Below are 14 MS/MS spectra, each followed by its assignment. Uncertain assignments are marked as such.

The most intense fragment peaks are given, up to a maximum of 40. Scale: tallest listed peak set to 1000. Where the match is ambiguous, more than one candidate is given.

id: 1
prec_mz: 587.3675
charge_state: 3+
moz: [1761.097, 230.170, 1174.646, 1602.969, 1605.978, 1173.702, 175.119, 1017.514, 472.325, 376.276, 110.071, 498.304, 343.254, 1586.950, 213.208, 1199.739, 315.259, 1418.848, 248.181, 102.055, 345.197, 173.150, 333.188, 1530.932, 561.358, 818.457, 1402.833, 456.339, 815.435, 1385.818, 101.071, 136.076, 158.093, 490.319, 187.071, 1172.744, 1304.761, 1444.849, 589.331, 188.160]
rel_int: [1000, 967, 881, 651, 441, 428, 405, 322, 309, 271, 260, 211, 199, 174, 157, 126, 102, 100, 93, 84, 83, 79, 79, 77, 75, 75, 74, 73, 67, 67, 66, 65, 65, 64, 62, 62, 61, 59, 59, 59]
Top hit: [+229.1629]-LLK[+229.1629]EAGEANK[+229.1629]
Conf.: strong, 90%
Alternative assignments: none
Peak labels: 230.170 [whole tag], 376.276 [y1], 343.254 [b1], 1199.739 [b7], 315.259 [a1], 102.055 [E immonium], 561.358 [y3], 818.457 [y6], 456.339 [b2], 490.319 [y2], 1304.761 [y8]

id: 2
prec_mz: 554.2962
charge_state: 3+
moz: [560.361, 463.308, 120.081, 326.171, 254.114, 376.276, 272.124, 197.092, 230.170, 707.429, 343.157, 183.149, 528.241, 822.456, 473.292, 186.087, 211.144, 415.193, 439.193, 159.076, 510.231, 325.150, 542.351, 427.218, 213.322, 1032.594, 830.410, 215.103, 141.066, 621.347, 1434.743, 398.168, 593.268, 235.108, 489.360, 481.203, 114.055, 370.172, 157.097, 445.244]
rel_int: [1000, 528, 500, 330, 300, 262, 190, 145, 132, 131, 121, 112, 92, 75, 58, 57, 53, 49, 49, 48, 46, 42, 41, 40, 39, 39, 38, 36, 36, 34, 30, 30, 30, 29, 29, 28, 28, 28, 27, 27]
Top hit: [+42.0106]-ATGANATPLDFPSK[+229.1629]
Conf.: very strong, 99%
Alternative assignments: none
Peak labels: 560.361 [y3], 463.308 [y2], 120.081 [F immonium], 326.171 [internal PLD], 254.114 [b3-H2O], 376.276 [y1], 272.124 [b3], 197.092 [b2-H2O], 230.170 [whole tag], 707.429 [y4], 343.157 [b4], 183.149 [internal PL-CO], 528.241 [b6], 822.456 [y5], 186.087 [internal AN], 211.144 [internal PL], 439.193 [b5-H2O], 159.076 [internal TG], 510.231 [b6-H2O], 325.150 [b4-H2O], 542.351 [y3-H2O], 427.218 [internal TPLD], 1032.594 [y7], 215.103 [b2], 141.066 [internal TG-H2O], 114.055 [b1]

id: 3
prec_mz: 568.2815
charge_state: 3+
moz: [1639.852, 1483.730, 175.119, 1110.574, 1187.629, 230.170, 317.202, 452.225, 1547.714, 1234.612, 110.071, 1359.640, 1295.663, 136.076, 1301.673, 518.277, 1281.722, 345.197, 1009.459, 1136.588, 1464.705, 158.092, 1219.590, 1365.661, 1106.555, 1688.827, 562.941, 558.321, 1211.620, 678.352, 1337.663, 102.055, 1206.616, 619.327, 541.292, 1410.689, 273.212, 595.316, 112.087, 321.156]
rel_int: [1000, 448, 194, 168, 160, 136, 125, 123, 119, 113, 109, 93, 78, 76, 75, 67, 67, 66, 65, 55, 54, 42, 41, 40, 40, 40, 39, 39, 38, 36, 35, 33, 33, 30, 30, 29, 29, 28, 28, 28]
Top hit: [+229.1629]-DGRHPQGEQMYR
Conf.: very strong, 99%
Alternative assignments: none
Peak labels: 175.119 [y1], 230.170 [whole tag], 317.202 [a1], 1234.612 [b9], 110.071 [H immonium], 136.076 [Y immonium], 345.197 [b1], 158.092 [y1-NH3], 1365.661 [b10], 1106.555 [b8], 558.321 [b3], 678.352 [b4-NH3], 1337.663 [a10], 102.055 [E immonium], 1206.616 [a9], 541.292 [b3-NH3], 112.087 [R-NH3 immonium], 321.156 [y2-NH3]

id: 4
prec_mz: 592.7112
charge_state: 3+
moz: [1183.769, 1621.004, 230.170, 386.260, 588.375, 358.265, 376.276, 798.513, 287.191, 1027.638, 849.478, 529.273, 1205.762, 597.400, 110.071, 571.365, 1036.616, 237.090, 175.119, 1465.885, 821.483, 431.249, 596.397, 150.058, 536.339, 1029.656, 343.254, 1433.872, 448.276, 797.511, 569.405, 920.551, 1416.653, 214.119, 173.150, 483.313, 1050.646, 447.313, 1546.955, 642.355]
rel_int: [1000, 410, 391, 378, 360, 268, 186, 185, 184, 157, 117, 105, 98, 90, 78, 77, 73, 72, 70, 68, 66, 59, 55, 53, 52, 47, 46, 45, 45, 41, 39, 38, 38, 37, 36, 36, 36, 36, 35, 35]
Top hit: [+229.1629]-LLDSQGK[+229.1629]VTK[+229.1629]
Conf.: strong, 90%
Alternative assignments: none
Peak labels: 230.170 [whole tag], 358.265 [y1-H2O], 376.276 [y1], 1205.762 [y7], 571.365 [b3], 343.254 [b1], 1433.872 [y9]

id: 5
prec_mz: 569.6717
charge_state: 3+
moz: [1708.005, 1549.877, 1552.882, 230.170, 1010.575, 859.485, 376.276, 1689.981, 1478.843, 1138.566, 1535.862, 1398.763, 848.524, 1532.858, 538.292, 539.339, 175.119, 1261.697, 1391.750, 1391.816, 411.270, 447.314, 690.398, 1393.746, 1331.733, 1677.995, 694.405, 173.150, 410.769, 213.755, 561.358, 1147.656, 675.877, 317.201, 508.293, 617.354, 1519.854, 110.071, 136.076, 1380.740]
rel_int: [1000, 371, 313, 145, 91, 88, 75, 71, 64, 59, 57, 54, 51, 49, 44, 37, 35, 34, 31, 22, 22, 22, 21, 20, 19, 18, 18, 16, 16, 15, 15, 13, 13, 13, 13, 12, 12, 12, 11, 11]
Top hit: [+229.1629]-SSSK[+229.1629]PSNNAK[+229.1629]
Conf.: strong, 90%
Alternative assignments: none
Peak labels: 230.170 [whole tag], 859.485 [y6], 376.276 [y1], 848.524 [b4], 447.314 [y2], 1331.733 [b9], 561.358 [y3], 317.201 [b1], 508.293 [b6-NH3++]

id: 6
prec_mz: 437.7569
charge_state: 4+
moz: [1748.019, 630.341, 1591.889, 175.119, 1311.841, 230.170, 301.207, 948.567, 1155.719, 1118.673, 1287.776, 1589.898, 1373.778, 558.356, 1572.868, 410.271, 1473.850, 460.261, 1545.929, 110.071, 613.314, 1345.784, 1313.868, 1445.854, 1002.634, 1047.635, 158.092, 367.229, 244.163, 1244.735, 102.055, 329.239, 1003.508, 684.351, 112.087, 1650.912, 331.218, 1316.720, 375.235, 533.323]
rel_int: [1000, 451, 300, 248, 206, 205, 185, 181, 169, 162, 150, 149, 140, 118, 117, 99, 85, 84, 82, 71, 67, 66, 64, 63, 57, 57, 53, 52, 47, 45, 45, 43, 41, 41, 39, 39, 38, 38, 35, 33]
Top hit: [+229.1629]-REDAVSK[+229.1629]EVTR
Conf.: very strong, 99%
Alternative assignments: none
Peak labels: 630.341 [b3], 175.119 [y1], 230.170 [whole tag], 948.567 [y6], 1118.673 [y8], 1373.778 [b8], 613.314 [b3-NH3], 1345.784 [a8], 1047.635 [y7], 158.092 [y1-NH3], 1244.735 [b7], 102.055 [E immonium], 684.351 [b4-NH3], 112.087 [R-NH3 immonium], 375.235 [y3]

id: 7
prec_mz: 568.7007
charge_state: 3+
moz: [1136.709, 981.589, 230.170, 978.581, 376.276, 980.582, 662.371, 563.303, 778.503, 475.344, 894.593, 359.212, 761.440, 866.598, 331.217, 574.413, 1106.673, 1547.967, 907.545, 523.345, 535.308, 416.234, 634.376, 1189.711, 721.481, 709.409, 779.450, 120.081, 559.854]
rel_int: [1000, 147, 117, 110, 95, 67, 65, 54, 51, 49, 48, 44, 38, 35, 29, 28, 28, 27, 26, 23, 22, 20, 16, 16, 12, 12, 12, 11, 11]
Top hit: [+229.1629]-IADK[+229.1629]EVTIK[+229.1629]
Conf.: weak, 60%
Alternative assignments: none of these, weak, 40%
Peak labels: 230.170 [whole tag], 376.276 [y1]

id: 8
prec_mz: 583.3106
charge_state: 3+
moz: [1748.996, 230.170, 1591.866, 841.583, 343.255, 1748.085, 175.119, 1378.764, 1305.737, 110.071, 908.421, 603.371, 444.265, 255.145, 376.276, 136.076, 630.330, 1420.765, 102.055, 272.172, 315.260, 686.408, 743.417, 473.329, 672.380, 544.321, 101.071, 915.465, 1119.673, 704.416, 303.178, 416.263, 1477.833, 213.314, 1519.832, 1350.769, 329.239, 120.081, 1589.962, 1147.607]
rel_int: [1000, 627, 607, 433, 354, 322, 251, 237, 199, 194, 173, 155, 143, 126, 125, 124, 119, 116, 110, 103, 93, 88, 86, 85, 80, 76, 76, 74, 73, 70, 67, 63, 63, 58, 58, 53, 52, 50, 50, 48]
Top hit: [+229.1629]-LPYTEGDAQQLQR
Conf.: very strong, 99%
Alternative assignments: none
Peak labels: 230.170 [whole tag], 343.255 [b1], 175.119 [y1], 603.371 [b3], 136.076 [Y immonium], 102.055 [E immonium], 315.260 [a1], 686.408 [b4-H2O], 743.417 [y6], 672.380 [y5], 544.321 [y4], 101.071 [Q immonium], 915.465 [y8], 704.416 [b4], 303.178 [y2], 416.263 [y3]

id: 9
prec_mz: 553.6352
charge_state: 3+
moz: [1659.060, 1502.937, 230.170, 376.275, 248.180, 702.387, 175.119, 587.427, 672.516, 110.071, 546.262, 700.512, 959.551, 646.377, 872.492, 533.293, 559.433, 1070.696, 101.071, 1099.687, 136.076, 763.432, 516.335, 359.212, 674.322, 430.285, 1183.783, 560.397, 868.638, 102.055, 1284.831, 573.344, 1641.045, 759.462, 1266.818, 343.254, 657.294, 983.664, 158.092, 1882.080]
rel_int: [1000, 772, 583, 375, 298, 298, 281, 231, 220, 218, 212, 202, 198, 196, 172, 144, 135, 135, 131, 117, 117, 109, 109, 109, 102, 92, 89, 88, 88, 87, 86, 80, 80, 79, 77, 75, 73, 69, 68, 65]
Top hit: [+229.1629]-EITEIGLQGAQDR
Conf.: very strong, 99%
Alternative assignments: none
Peak labels: 230.170 [whole tag], 702.387 [b4], 175.119 [y1], 546.262 [y5], 872.492 [b6], 101.071 [Q immonium], 359.212 [b1], 674.322 [y6], 102.055 [E immonium], 573.344 [b3], 657.294 [y6-NH3], 158.092 [y1-NH3]

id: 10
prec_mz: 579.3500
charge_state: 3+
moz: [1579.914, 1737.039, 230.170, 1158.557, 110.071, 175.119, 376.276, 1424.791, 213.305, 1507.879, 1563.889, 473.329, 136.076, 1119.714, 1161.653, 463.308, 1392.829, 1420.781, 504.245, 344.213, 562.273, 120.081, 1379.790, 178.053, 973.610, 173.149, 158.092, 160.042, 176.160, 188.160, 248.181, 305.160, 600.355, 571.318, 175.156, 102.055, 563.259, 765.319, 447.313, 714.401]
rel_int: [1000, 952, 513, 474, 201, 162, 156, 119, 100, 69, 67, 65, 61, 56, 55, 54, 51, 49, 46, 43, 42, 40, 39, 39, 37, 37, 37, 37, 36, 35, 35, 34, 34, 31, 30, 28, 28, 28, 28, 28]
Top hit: [+229.1629]-NC[+57.0215]IGK[+229.1629]ELSK[+229.1629]
Conf.: strong, 90%
Alternative assignments: none
Peak labels: 230.170 [whole tag], 376.276 [y1], 1119.714 [y6], 463.308 [y2], 1392.829 [y8], 504.245 [b2], 344.213 [b1], 102.055 [E immonium]

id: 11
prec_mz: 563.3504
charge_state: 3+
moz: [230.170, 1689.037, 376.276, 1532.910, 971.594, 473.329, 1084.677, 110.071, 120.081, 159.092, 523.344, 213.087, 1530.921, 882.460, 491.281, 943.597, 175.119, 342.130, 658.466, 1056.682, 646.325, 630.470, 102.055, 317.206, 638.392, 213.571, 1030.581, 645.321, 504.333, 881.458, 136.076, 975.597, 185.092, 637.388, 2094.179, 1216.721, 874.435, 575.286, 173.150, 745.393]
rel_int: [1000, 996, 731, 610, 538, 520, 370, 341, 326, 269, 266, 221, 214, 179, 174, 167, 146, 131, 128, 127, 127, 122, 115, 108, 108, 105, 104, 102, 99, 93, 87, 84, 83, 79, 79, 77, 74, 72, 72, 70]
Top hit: [+229.1629]-AK[+229.1629]PSELMPK[+229.1629]
Conf.: very strong, 99%
Alternative assignments: none
Peak labels: 230.170 [whole tag], 376.276 [y1], 971.594 [b5], 473.329 [y2], 1084.677 [b6], 943.597 [a5], 658.466 [b2], 1056.682 [a6], 630.470 [a2], 102.055 [E immonium], 1030.581 [y7]

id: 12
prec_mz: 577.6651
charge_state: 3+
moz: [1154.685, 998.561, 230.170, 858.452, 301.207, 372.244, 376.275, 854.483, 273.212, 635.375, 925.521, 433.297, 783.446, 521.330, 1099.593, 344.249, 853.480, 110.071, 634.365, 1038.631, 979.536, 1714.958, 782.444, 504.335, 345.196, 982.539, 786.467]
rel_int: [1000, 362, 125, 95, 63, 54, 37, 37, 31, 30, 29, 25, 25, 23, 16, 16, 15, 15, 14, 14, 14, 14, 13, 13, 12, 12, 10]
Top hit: [+229.1629]-RVEEDIQQQK[+229.1629]
Conf.: strong, 90%
Alternative assignments: none
Peak labels: 230.170 [whole tag], 858.452 [b5], 376.275 [y1], 1099.593 [b7], 504.335 [y2]

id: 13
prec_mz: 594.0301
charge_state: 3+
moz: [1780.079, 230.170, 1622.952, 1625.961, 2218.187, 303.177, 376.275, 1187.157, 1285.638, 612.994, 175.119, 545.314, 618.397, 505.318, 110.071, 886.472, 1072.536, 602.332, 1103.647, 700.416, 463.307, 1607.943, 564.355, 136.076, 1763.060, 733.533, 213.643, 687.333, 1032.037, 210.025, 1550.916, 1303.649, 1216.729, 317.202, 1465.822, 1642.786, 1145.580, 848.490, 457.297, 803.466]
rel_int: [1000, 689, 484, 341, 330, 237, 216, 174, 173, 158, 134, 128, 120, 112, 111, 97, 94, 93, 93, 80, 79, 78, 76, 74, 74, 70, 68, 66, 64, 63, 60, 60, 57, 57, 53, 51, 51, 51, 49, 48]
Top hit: [+229.1629]-SIDK[+229.1629]SNLTSK[+229.1629]
Conf.: strong, 90%
Alternative assignments: none
Peak labels: 1780.079 [prec], 230.170 [whole tag], 376.275 [y1], 545.314 [b3], 1103.647 [b6], 463.307 [y2], 564.355 [y3], 1216.729 [b7], 317.202 [b1]

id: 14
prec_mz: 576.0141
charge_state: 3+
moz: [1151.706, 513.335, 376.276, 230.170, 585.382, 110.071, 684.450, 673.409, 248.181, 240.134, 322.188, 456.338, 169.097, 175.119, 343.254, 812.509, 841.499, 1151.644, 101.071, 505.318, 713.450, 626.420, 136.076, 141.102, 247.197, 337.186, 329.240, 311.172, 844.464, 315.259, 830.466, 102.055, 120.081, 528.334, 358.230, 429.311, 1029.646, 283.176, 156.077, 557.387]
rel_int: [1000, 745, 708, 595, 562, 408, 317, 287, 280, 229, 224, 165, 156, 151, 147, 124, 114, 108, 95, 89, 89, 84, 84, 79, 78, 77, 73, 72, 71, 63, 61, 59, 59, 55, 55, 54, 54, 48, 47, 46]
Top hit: [+229.1629]-LIEVQSNSLHK[+229.1629]
Conf.: very strong, 99%
Alternative assignments: none
Peak labels: 513.335 [y2], 376.276 [y1], 230.170 [whole tag], 585.382 [b3], 110.071 [H immonium], 684.450 [b4], 456.338 [b2], 343.254 [b1], 812.509 [b5], 101.071 [Q immonium], 713.450 [y4], 626.420 [y3], 315.259 [a1], 102.055 [E immonium], 557.387 [a3]

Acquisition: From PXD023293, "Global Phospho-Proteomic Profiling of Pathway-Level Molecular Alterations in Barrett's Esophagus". Origin (species): Homo sapiens. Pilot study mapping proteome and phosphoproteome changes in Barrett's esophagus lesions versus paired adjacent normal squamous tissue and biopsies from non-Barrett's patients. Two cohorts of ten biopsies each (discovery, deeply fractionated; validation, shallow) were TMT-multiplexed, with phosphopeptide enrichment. The peptides come from proteins digested with trypsin. Instrument used: Q Exactive HF-X. Charge deconvolution was applied to those fragments whose charge was readable.